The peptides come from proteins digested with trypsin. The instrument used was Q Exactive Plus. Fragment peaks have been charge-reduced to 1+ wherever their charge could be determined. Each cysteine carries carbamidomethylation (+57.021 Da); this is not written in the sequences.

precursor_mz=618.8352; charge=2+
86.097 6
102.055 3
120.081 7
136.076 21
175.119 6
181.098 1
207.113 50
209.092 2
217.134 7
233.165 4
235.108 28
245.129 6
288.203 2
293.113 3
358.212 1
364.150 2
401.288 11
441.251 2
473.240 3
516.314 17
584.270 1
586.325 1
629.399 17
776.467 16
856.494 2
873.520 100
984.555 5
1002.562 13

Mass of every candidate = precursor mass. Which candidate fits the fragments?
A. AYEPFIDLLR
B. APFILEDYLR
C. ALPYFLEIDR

A: AYEPFIDLLR. Matching b and y ions: 10 for A, 2 for B and 1 for C.

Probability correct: 99%
Peak labels: 175.119 = y1; 288.203 = y2; 401.288 = y3; 516.314 = y4; 629.399 = y5; 776.467 = y6; 873.520 = y7; 1002.562 = y8; 235.108 = b2; 364.150 = b3; 856.494 = y7-NH3; 984.555 = y8-H2O; 207.113 = a2; 217.134 = internal PF-CO; 245.129 = internal PF; 293.113 = internal YE; 358.212 = internal PFI; 473.240 = internal PFID; 586.325 = internal PFIDL; 86.097 = imm L/I; 102.055 = imm E; 120.081 = imm F; 136.076 = imm Y